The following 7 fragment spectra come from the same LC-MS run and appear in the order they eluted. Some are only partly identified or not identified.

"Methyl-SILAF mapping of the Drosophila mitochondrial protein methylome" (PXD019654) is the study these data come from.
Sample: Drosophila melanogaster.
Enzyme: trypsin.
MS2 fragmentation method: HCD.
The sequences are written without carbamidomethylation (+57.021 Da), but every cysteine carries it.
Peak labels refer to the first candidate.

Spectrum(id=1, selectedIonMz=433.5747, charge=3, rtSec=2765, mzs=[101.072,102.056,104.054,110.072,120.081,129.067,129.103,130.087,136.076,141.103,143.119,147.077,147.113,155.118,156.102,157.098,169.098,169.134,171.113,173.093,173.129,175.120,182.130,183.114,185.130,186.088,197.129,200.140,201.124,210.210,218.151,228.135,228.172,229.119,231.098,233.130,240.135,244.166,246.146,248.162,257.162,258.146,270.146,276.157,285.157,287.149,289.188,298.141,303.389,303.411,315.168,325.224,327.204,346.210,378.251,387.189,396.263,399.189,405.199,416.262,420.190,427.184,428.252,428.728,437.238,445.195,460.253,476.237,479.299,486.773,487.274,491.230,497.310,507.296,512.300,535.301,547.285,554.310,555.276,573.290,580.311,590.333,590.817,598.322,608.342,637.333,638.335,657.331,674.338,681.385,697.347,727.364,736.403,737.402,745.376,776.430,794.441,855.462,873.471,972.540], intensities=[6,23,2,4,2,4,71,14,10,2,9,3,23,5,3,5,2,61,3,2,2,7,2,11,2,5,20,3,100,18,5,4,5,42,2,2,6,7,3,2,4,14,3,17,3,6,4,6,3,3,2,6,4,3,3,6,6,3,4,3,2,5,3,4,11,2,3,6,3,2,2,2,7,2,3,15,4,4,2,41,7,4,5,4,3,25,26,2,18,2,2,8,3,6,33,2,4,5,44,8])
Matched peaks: 147.113 y1, 276.157 y2, 405.199 y3, 476.237 y4, 573.290 y5, 287.149 y5 2+, 674.338 y6, 745.376 y7, 873.471 y8, 437.238 y8 2+, 972.540 y9, 486.773 y9 2+, 535.301 y10 2+, 229.119 b2, 129.103 y1-H2O, 130.087 y1-NH3, 258.146 y2-H2O, 387.189 y3-H2O, 555.276 y5-H2O, 727.364 y7-H2O, 855.462 y8-H2O, 428.728 y8-NH3 2+, 590.817 y11-H2O 2+, 201.124 a2, 141.103 int(PA-CO), 169.098 int(PA), 169.134 int(PV-CO), 173.093 int(AT), 197.129 int(PV), 200.140 int(KA), 228.172 int(VK), 270.146 int(ATP), 298.141 int(PAE), 325.224 int(PVK), 396.263 int(PVKA), 399.189 int(TPAE), 427.184 int(PAEE), 497.310 int(PVKAT), 102.056 imm. E, 487.274 y9 2+ isotope
Sequence: VEPVKATPAEEK isolated at M+1 (prob. 99%)
Intensity explained: 70% | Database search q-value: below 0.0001 | Measured neutral mass: 1297.702 Da (M+1 peak)

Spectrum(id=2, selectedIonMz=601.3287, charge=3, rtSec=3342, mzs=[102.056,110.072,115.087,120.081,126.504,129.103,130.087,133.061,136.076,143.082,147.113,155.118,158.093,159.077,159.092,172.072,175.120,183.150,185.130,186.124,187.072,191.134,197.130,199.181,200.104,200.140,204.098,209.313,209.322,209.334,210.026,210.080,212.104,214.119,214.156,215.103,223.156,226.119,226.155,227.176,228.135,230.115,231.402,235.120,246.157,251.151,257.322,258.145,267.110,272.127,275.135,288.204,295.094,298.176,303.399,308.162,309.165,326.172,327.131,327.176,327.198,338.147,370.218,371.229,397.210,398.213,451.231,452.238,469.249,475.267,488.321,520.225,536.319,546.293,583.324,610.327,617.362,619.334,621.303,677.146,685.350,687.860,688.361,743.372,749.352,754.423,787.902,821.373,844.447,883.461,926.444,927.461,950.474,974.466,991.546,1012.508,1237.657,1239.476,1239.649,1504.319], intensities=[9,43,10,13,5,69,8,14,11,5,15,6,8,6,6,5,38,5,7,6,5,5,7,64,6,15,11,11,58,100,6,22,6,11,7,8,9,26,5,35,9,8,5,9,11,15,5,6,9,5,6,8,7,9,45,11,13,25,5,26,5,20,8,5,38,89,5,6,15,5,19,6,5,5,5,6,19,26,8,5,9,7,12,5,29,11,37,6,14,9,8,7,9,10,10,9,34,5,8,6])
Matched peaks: 175.120 y1, 288.204 y2, 488.321 y4, 617.362 y5, 754.423 y6, 883.461 y7, 1012.508 y8, 1237.657 y10, 619.334 y10 2+, 687.860 y11 2+, 787.902 y13 2+, 844.447 y14 2+, 227.176 b2, 158.093 y1-NH3, 610.327 y10-H2O 2+, 743.372 y12-H2O 2+, 199.181 a2, 338.147 int(AEH), 451.231 int(LAEH), 621.303 int(PKEEH), 102.056 imm. E, 110.072 imm. H, 688.361 y11 2+ isotope
Sequence: ILAEHPKEEHETVIR isolated at M+1 (prob. 99%)
Intensity explained: 30% | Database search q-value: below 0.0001 | Measured neutral mass: 1800.964 Da (M+1 peak)

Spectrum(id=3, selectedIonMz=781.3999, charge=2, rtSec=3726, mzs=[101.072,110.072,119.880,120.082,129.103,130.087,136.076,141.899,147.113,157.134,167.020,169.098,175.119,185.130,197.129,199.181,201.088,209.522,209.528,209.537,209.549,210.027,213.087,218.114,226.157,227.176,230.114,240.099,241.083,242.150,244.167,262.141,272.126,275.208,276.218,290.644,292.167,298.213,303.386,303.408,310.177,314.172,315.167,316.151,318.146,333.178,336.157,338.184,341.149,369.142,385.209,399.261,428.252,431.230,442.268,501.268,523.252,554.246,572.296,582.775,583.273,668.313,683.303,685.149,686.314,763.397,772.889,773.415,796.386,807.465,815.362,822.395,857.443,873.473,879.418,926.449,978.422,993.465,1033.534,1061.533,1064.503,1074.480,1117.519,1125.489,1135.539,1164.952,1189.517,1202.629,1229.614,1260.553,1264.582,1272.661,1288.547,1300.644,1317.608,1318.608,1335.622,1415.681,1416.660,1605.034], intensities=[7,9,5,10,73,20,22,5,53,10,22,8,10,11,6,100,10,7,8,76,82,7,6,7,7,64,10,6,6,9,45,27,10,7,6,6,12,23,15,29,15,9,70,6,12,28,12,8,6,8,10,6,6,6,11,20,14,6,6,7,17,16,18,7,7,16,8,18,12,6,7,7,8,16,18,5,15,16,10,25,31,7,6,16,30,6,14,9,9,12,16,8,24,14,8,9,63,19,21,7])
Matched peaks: no ion series assigned
Sequence: not identified
Measured neutral mass: 1560.785 Da

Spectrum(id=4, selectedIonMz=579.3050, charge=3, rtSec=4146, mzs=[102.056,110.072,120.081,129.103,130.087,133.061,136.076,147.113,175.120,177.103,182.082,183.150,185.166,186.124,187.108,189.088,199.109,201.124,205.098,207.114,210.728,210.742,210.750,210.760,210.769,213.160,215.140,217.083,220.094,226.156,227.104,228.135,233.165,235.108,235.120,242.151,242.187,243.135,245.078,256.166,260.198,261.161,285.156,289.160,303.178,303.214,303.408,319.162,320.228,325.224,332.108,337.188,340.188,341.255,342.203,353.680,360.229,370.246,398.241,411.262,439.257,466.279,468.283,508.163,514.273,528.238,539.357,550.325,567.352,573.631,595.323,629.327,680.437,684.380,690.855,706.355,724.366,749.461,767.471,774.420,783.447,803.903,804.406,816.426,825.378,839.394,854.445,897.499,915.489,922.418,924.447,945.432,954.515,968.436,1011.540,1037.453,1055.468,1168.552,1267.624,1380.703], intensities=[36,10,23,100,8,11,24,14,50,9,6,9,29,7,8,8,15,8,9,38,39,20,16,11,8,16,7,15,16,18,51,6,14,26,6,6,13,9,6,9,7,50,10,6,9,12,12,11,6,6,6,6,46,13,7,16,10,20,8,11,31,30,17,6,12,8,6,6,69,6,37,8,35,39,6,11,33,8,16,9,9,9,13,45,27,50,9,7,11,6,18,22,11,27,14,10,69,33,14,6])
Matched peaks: 175.120 y1, 303.214 y2, 466.279 y3, 595.323 y4, 724.366 y5, 839.394 y6, 968.436 y7, 1055.468 y8, 528.238 y8 2+, 1168.552 y9, 1267.624 y10, 1380.703 y11, 690.855 y11 2+, 803.903 y13 2+, 226.156 b2, 468.283 b4, 567.352 b5, 680.437 b6, 767.471 b7, 1011.540 b9, 289.160 y4-H2O 2+, 706.355 y5-H2O, 353.680 y5-H2O 2+, 1037.453 y8-H2O, 337.188 b3-H2O, 550.325 b5-NH3, 749.461 b7-H2O, 539.357 a5, 332.108 int(SED), 340.188 int(PEI), 342.203 int(EIV), 439.257 int(PEIV), 102.056 imm. E, 136.076 imm. Y, 804.406 y13 2+ isotope
Sequence: KPEIVISEDEEYKR isolated at M+1 (prob. 99%)
Intensity explained: 43% | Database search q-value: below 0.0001 | Measured neutral mass: 1734.893 Da (M+1 peak)

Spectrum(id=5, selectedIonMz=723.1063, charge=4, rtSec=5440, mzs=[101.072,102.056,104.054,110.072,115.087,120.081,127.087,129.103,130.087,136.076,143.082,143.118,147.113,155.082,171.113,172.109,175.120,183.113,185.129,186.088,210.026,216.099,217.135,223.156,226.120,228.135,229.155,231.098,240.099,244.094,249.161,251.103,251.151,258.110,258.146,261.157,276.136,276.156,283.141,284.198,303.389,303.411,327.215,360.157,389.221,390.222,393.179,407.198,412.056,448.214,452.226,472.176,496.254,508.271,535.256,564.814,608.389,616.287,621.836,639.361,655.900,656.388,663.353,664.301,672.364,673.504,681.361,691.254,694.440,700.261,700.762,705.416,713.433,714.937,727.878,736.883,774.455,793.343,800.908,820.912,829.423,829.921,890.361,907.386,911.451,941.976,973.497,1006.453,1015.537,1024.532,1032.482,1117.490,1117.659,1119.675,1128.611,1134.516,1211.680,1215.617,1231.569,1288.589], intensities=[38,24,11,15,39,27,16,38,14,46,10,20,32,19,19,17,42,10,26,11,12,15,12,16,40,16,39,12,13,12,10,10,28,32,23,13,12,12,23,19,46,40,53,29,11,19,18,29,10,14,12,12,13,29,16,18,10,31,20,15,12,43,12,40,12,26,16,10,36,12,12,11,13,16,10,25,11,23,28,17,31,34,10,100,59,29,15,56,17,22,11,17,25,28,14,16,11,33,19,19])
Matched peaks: 147.113 y1, 276.156 y2, 407.198 y3, 535.256 y4, 664.301 y5, 793.343 y6, 907.386 y7, 1006.453 y8, 1134.516 y9, 1231.569 y10, 616.287 y10 2+, 1288.589 y11, 656.388 b6, 1015.537 b9, 508.271 b9 2+, 1128.611 b10, 564.814 b10 2+, 621.836 b11 2+, 672.364 b12 2+, 736.883 b13 2+, 800.908 b14 2+, 829.423 b15 2+, 941.976 b17 2+, 129.103 y1-H2O, 130.087 y1-NH3, 258.146 y2-H2O, 890.361 y7-NH3, 1117.490 y9-NH3, 639.361 b6-NH3, 663.353 b12-H2O 2+, 727.878 b13-H2O 2+, 820.912 b15-NH3 2+, 283.141 int(QGP), 360.157 int(PFD), 101.072 imm. Q, 102.056 imm. E, 104.054 imm. M, 120.081 imm. F, 829.921 b15 2+ isotope
Sequence: KRTVGNPFDLNTEQGPQVNEEQMEK isolated at M+1 (prob. 99%)
Intensity explained: 45% | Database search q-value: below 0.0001 | Measured neutral mass: 2888.396 Da (M+1 peak)

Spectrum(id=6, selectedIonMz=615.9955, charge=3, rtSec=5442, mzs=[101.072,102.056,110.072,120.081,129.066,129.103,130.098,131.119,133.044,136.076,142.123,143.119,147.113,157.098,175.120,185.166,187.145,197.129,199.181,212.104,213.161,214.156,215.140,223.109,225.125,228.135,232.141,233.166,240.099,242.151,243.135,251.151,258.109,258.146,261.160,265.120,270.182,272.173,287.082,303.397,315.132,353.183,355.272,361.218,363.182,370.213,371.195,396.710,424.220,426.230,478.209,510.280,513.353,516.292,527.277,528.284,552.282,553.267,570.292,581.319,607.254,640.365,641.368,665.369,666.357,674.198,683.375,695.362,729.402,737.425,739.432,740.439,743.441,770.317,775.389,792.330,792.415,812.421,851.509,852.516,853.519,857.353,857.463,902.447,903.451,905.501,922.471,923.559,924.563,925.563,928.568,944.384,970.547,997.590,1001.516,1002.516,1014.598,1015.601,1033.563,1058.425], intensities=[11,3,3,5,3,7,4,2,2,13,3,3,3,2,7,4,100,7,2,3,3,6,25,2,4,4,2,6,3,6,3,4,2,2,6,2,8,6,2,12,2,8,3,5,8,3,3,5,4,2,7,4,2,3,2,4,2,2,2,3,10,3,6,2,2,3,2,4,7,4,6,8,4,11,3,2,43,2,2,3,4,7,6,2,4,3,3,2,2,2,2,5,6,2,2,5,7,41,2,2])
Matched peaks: 175.120 y1, 272.173 y2, 510.280 y4, 581.319 y5, 695.362 y6, 792.415 y7, 396.710 y7 2+, 905.501 y8, 1033.563 y9, 242.151 b2, 370.213 b3, 570.292 b5, 683.375 b6, 812.421 b7, 775.389 y7-NH3, 225.125 b2-NH3, 353.183 b3-NH3, 424.220 b4-NH3, 552.282 b5-H2O, 553.267 b5-NH3, 665.369 b6-H2O, 922.471 b8-H2O, 101.072 a1, 214.156 a2, 371.195 int(LEQ), 102.056 imm. E, 110.072 imm. H
Sequence: QLQAELEQLPNATHPR isolated at M+1 (prob. 99%)
Intensity explained: 24% | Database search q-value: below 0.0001 | Measured neutral mass: 1844.965 Da (M+1 peak)

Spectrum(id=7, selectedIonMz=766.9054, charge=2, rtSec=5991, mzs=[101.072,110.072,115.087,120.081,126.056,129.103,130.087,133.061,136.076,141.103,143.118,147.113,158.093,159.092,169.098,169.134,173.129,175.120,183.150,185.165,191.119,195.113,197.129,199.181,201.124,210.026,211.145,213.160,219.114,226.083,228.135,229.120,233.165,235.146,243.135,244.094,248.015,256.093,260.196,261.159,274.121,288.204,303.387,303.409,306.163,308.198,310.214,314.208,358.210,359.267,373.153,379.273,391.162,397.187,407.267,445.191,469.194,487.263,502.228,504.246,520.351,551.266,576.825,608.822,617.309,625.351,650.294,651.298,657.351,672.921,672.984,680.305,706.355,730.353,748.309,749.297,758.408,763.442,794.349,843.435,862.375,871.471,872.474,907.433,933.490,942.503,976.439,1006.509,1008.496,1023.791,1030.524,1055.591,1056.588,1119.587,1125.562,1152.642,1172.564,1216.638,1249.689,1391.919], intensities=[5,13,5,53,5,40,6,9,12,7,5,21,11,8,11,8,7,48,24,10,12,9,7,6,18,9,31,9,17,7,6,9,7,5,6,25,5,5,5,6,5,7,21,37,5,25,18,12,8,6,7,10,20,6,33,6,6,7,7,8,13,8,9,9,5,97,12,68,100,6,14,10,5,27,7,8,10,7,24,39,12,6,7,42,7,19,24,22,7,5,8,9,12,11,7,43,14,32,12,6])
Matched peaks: 175.120 y1, 551.266 y4, 680.305 y5, 794.349 y6, 907.433 y7, 1006.509 y8, 1119.587 y9, 1216.638 y10, 608.822 y10 2+, 657.351 y11 2+, 219.114 b2, 158.093 y1-NH3, 487.263 y4-CH4SO, 730.353 y6-CH4SO, 843.435 y7-CH4SO, 942.503 y8-CH4SO, 1055.591 y9-CH4SO, 1152.642 y10-CH4SO, 576.825 y10-CH4SO 2+, 1249.689 y11-CH4SO, 625.351 y11-CH4SO 2+, 191.119 a2, 308.198 int(PPL), 310.214 int(PLV), 407.267 int(PPLV), 520.351 int(PPLVI), 101.072 imm. Q, 120.081 imm. F, 1056.588 y9-CH4SO isotope
Sequence: FAPPLVINETQM[+15.9949]R isolated at M+1 (prob. 99%)
Intensity explained: 50% | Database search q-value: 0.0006 | Measured neutral mass: 1531.796 Da (M+1 peak)